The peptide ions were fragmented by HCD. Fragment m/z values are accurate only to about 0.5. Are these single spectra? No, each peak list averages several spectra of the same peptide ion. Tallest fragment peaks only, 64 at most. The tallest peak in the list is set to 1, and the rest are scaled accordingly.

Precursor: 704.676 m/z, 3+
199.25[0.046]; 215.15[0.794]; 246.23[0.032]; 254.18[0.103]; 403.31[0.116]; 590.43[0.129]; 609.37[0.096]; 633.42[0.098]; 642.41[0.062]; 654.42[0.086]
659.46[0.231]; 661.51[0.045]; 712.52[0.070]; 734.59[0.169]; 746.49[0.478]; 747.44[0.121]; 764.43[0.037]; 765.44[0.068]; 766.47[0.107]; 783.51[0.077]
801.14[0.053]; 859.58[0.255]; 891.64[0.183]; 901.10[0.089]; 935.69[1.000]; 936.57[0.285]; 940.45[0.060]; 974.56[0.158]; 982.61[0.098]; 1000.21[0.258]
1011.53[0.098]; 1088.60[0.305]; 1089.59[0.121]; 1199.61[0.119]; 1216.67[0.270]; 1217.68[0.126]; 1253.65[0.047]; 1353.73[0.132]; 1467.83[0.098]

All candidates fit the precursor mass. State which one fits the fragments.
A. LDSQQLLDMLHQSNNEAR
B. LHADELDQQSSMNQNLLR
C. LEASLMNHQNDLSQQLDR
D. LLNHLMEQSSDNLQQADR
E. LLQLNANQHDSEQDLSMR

Answer: C (LEASLMNHQNDLSQQLDR).

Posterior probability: 0.99
Assigned peaks:
ion	m/z
y(3)	403.31
y(5)	659.46
y(6)	746.49
y(7)	859.58
y(8)	974.56
y(9)	1088.60
y(10)	1216.67
y(11)	1353.73
y(12)	1467.83
y(12)^2	734.59
y(16)^2	935.69
y(17)^2	1000.21
b(11)	1253.65
y(5)-NH3	642.41
y(10)-NH3	1199.61
a(2)	215.15
y(6)+i	747.44
y(9)+i	1089.59
y(10)+i	1217.68